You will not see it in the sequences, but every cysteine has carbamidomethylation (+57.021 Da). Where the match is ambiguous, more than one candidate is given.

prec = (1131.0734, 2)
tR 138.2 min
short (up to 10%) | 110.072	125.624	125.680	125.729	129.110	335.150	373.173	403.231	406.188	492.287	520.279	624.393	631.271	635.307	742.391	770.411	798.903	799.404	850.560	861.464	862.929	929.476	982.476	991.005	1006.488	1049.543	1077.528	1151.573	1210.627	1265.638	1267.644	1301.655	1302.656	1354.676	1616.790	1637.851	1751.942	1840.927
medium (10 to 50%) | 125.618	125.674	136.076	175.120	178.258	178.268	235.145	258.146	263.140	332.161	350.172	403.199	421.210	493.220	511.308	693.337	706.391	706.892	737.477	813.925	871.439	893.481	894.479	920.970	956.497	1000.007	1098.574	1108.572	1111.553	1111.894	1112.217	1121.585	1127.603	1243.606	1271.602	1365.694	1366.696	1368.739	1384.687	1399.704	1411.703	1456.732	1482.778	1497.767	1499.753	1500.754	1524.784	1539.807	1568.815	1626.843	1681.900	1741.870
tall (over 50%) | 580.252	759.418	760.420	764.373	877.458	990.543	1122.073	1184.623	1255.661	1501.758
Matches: {"YVSAVDSGNLAGHLIAISSACR": "near certain, 99%"}
PTMs: only the fixed ones; Molecular formula: C96H157N29O32S; Monoisotopic mass: 2260.1270 Da; Precursor mass error: +2.3 ppm; Bonds covered: 21 of 21; Protein's organism: Rhizobium etli; Observed mass: 2260.132 Da
Peak labels:
1122.073 p-H2O++
1184.623 y11
1255.661 y12
764.373 y7
580.252 y5
877.458 y8
990.543 y9
1000.007 y20++
1127.603 y10
1741.870 y17
175.120 y1
813.925 y16++
693.337 y6
1384.687 b14
1497.767 b15
1368.739 y13
1626.843 y16
1271.602 b13
421.210 b4
403.199 b4-H2O
1539.807 y15
235.145 a2
263.140 b2
136.076 imm Y
871.439 y17++
1482.778 y14
920.970 y18++
1681.900 b17
493.220 y4
350.172 b3
332.161 b3-H2O
956.497 y19++
1243.606 a13
1568.815 b16
258.146 int. VSA
1006.488 b10
110.072 imm H
335.150 y2
373.173 int. SAVD
406.188 y3
1840.927 y18
520.279 b5
1077.528 b11
770.411 y15++
1049.543 y21++
991.005 y20-H2O++
635.307 b6
862.929 y17-NH3++
Likely interfering peptide: RFNIIDTPGHVDFTIEVER (2+), giving y3 403.231, b6 759.418, y7 893.481, y11 1301.655, b12 1365.694, y13 1499.753

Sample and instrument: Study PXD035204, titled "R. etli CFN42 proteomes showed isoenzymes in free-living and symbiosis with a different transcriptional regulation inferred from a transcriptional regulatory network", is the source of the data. This one is from Rhizobium etli CFN 42. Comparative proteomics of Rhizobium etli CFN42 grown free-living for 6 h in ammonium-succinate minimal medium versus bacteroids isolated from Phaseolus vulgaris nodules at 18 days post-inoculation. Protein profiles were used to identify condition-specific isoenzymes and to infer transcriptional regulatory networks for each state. The sample: strain: CFN42; material: free-living cells; setting: free-living culture; time: 6 h growth; medium: minimal medium with ammonium chloride and succinate. Proteolytic enzyme: trypsin. Spectra were recorded on LTQ using HCD fragmentation.